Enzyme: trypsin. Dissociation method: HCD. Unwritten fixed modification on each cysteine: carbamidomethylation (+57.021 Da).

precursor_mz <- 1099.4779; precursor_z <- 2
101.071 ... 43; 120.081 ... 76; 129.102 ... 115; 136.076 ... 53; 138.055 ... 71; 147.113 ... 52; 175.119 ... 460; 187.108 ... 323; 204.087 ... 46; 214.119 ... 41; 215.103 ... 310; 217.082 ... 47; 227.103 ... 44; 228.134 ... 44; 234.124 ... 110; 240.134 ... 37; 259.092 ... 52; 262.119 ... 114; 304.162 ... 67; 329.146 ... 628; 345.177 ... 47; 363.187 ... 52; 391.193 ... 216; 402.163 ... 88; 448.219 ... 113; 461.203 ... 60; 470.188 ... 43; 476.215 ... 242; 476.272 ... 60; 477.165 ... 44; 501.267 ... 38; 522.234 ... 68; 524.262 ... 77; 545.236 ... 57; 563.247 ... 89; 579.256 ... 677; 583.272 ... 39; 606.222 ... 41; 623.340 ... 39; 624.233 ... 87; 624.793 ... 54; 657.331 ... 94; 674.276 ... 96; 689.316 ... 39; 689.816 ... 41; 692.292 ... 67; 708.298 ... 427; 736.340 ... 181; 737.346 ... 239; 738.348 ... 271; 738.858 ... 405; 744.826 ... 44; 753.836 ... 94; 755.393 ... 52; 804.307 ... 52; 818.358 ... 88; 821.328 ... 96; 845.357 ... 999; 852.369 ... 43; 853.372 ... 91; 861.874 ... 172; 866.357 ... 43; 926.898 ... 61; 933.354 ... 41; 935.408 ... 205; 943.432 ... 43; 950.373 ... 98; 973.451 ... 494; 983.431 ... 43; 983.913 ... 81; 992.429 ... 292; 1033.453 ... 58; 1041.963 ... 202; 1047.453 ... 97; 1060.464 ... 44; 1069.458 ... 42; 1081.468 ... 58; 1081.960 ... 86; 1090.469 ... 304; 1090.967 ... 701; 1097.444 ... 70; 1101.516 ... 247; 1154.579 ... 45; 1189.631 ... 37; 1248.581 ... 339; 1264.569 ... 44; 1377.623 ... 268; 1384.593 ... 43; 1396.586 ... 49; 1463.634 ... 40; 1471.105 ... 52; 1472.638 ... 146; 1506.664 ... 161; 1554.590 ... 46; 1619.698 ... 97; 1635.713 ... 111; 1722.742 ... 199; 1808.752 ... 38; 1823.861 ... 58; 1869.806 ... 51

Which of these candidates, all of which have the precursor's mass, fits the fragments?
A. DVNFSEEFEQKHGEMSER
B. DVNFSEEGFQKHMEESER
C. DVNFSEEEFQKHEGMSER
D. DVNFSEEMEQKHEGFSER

Answer: C

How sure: 99%
Peak identities:
mz,ion
101.07,Q immonium
120.08,F immonium
175.12,y1
187.11,a2
214.12,int. VN
215.10,b2
217.08,int. SE
234.12,int. NF-CO
259.09,int. EE
262.12,int. NF
304.16,y2
329.15,b3
391.19,y3
448.22,a4
476.22,b4
522.23,y4
545.24,b5-H2O
563.25,b5
579.26,y5
624.79,y10²⁺
674.28,b6-H2O
689.32,y11²⁺
689.82,y11²⁺ 13C
692.29,b6
708.30,y6
744.83,y12-H2O²⁺
753.84,y12²⁺
804.31,b7-NH3
818.36,y13²⁺
821.33,b7
845.36,y7
861.87,y14²⁺
926.90,y15-NH3²⁺
933.35,b8-NH3
935.41,y15²⁺
950.37,b8
973.45,y8
983.43,y16-H2O²⁺
983.91,y16-NH3²⁺
992.43,y16²⁺
1033.45,y17-NH3²⁺
1041.96,y17²⁺
1090.47,precursor-H2O²⁺
1090.97,precursor-NH3²⁺
1097.44,b9
1101.52,y9
1248.58,y10
1377.62,y11
1472.64,b12-H2O
1506.66,y12
1619.70,b13
1635.71,y13
1722.74,y14
1869.81,y15